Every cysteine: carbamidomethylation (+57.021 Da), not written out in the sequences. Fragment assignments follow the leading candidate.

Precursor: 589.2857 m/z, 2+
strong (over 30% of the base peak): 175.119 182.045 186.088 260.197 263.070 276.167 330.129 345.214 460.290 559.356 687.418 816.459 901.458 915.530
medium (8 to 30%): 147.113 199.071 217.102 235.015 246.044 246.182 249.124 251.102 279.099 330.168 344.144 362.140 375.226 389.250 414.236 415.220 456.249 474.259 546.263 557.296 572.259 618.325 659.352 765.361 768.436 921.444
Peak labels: {"147.113": "y1", "249.124": "a2", "901.458": "y8"}
Plausible peptides:
1. FEGNFIHGEK [60%]
Probably mixed in: DM(ox)VEQVAITR [z=2] - y1 175.119, b2 263.070, y2 276.167, b3 362.140, y3 389.250, y4 460.290, y5 559.356, y6 687.418, y7 816.459, y8 915.530

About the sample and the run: Biological source: Bos taurus. Recorded for this sample: material: testes parenchyma. Cleavage enzyme: trypsin. Setup: Q Exactive, HCD.